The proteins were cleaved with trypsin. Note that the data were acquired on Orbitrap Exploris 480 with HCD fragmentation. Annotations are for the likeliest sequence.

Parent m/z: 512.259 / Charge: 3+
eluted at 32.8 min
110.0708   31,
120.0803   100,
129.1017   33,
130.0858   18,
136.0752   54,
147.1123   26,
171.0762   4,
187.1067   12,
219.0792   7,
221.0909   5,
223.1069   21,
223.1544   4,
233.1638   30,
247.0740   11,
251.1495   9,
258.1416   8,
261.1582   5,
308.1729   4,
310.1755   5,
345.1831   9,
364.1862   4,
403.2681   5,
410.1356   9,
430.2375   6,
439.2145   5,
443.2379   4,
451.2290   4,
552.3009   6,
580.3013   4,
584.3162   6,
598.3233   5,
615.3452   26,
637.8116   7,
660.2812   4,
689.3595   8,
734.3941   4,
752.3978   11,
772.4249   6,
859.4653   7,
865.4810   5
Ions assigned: imm(H) (110.0708), imm(F) (120.0803), y1-H2O (129.1017), y1-NH3 (130.0858), imm(Y) (136.0752), y1 (147.1123), int(DM-CO) (219.0792), int(LH-CO) (223.1544), a2 (233.1638), int(DM) (247.0740), int(LH) (251.1495), y2-NH3 (258.1416), b2 (261.1582), y5++ (308.1729), y3 (403.2681), int(DMY) (410.1356), y9++ (580.3013), y5-NH3 (598.3233), y5 (615.3452), y10++ (637.8116), y6-H2O (734.3941), y6 (752.3978), y7 (865.4810)
Assignment: FLDMYLHPDKQK, high
Mods: none; Formula: C71H107N17O19S; Calculated monoisotopic mass: 1533.7650 Da; Explained intensity: 78%; Measured neutral mass: 1533.755 Da; Residues the ladder does not order: F1-L2, M4-Y5, P8-D9, K10-Q11